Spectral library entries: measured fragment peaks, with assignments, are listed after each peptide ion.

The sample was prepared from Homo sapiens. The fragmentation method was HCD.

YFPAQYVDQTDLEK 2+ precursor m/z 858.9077
101.071 <297> (imm Q)
110.072 <85>
120.081 <438> (imm F)
129.102 <220> (y(1)-H2O)
130.086 <129> (y(1)-NH3)
136.076 <999> (imm Y)
141.102 <406> (int PA-CO)
147.113 <251> (y(1))
169.097 <461> (int PA)
175.119 <85>
186.124 <114>
216.098 <84>
258.145 <130> (y(2)-H2O)
269.161 <99>
276.155 <127> (y(2))
283.144 <909> (a(2))
297.156 <840> (int PAQ)
311.139 <252> (b(2))
363.165 <113> (int AQY)
366.129 <195>
389.239 <149> (y(3))
432.224 <142>
460.223 <275>
504.266 <133> (y(4))
559.294 <118>
605.315 <196> (y(5))
610.793 <155> (y(10)-H2O(2+))
674.315 <111> (int PAQYVD)
703.843 <288> (y(12)(2+))
716.348 <104> (y(6)-NH3)
733.372 <227> (y(6))
848.400 <571> (y(7))
947.468 <497> (y(8))
1018.448 <106>
1057.609 <105>
1110.532 <646> (y(9))
1221.566 <226> (y(10)-NH3)
1238.589 <200> (y(10))
1309.625 <277> (y(11))
1406.679 <370> (y(12))
Assignment confidence: 0.99

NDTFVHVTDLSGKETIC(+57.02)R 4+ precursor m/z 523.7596
110.071 <559> (imm H)
120.081 <734> (imm F)
129.102 <856>
131.118 <210>
136.076 <491>
175.119 <131> (y(1))
184.072 <293>
186.124 <263> (int GK)
201.123 <209> (int VT)
202.082 <257> (a(2))
209.140 <272> (int VH-CO)
217.081 <135> (int DT)
221.128 <247> (int TF-CO)
230.077 <282> (b(2))
237.136 <430> (int VH)
249.123 <128> (int TF)
249.161 <244>
274.122 <271> (int IC(+57.02))
335.150 <204> (y(2))
432.223 <260> (y(7)(2+))
437.185 <121>
453.210 <241> (int HVTD)
475.737 <766> (y(8)(2+))
505.925 <605> (y(13)(3+))
532.281 <415> (y(9)(2+))
538.944 <404> (y(14)(3+))
549.278 <718> (y(4))
587.969 <347> (y(15)(3+))
589.792 <314> (y(10)(2+))
628.310 <207>
640.321 <667> (y(11)(2+))
678.324 <999> (y(5))
689.849 <537> (y(12)(2+))
729.349 <242>
758.389 <440> (y(13)(2+))
758.881 <374>
768.334 <233>
839.398 <124>
857.406 <130>
950.466 <307> (y(8))
Assignment confidence: 0.99

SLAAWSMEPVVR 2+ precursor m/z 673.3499
110.071 <104>
120.081 <150>
129.102 <124>
130.065 <49>
136.076 <191>
159.091 <278> (imm W)
169.134 <114> (int PV-CO)
173.128 <704> (a(2))
175.119 <288> (y(1))
187.086 <48>
197.129 <94> (int PV)
201.123 <689> (b(2))
240.135 <58>
254.150 <43> (b(3)-H2O)
257.161 <41> (y(2)-NH3)
259.105 <46>
272.160 <759> (b(3))
343.198 <164> (b(4))
394.170 <138>
422.165 <116>
453.279 <48> (y(4)-NH3)
470.308 <429> (y(4))
473.280 <47>
498.339 <432>
599.351 <192> (y(5))
712.431 <127>
730.397 <273> (y(6))
731.390 <42>
800.415 <43>
811.511 <236>
812.494 <110>
817.423 <999> (y(7))
887.495 <41>
924.581 <153>
985.484 <39> (y(8)-H2O)
1003.312 <43>
1003.500 <719> (y(8))
1074.541 <367> (y(9))
1075.530 <138>
1145.567 <212> (y(10))
Assignment confidence: 0.99